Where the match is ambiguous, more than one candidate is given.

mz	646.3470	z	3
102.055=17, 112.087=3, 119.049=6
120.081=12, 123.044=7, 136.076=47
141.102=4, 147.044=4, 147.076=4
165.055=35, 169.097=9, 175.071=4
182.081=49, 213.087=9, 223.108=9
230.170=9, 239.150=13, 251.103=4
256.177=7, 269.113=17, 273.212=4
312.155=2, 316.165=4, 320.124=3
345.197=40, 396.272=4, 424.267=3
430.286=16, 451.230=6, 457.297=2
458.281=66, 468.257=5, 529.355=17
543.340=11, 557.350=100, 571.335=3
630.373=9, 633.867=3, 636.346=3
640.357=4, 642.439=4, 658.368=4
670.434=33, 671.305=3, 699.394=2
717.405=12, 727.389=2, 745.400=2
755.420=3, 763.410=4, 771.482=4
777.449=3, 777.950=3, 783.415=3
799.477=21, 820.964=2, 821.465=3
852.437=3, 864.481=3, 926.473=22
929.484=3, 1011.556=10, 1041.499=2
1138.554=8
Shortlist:
- [TMT6plex]-DLVIEPDVRPAFSSY | 99%
Mods: a TMT 6/10/11-plex tag on the N-terminus
Formula: C86[13C]4H138N19[15N]O27
Calculated monoisotopic mass: 1936.0145 Da
Precursor mass error: +2.4 ppm
Matched intensity: 77%
Observed mass: 1936.019 Da
Assignments: 102.055 is immonium E | 112.087 is immonium R-NH3 | 120.081 is immonium F | 136.076 is immonium Y | 141.102 is int(PA-CO) | 147.076 is int(SS-CO) | 169.097 is int(PA) | 175.071 is int(SS) | 182.081 is y(1) | 213.087 is int(PD) | 230.170 is cleaved tag | 251.103 is y(2)-H2O | 256.177 is int(VR) | 269.113 is y(2) | 312.155 is int(PDV) | 316.165 is int(PAF) | 345.197 is b(1) | 424.267 is int(VRPA) | 430.286 is a(2) | 458.281 is b(2) | 468.257 is int(PDVR) | 529.355 is a(3) | 557.350 is b(3) | 633.867 is b(9)++ | 636.346 is int(PDVRPA) | 642.439 is a(4) | 670.434 is b(4) | 671.305 is y(6) | 771.482 is a(5) | 799.477 is b(5) | 926.473 is y(8) | 1011.556 is b(7) | 1041.499 is y(9) | 1138.554 is y(10)

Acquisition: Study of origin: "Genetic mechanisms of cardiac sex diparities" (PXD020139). Organism(s): Mus musculus. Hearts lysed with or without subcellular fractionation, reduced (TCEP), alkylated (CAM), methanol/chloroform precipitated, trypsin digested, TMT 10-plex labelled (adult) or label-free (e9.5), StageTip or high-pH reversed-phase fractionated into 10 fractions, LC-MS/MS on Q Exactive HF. The sample: material: heart; mixed conditions: sexes and strains or genotypes in one TMT set; fraction: 3. Digestion enzyme: trypsin. Instrument used: Q Exactive HF. Fragmentation used: HCD.